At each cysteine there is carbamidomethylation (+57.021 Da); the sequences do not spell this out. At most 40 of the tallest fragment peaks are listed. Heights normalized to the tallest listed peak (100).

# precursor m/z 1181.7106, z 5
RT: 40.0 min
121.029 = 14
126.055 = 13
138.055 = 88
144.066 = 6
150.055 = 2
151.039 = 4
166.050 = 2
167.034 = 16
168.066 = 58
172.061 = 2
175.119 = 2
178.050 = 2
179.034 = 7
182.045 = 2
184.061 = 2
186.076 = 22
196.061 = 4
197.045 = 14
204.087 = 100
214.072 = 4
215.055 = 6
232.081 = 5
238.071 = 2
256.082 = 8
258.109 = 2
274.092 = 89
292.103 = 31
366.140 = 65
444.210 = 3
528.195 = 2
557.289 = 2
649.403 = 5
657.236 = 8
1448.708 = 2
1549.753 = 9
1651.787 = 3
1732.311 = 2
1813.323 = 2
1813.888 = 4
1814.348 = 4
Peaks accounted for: none made
Proposed peptides: none found
Precursor neutral mass: 5903.517 Da

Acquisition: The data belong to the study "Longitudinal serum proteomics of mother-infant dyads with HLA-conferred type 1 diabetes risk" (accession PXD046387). Sample species: Homo sapiens. Sample details: material: serum; clinical group: HLA-conferred type 1 diabetes risk. Protease for the digest: trypsin. How were the spectra acquired? On Q Exactive HF, using HCD.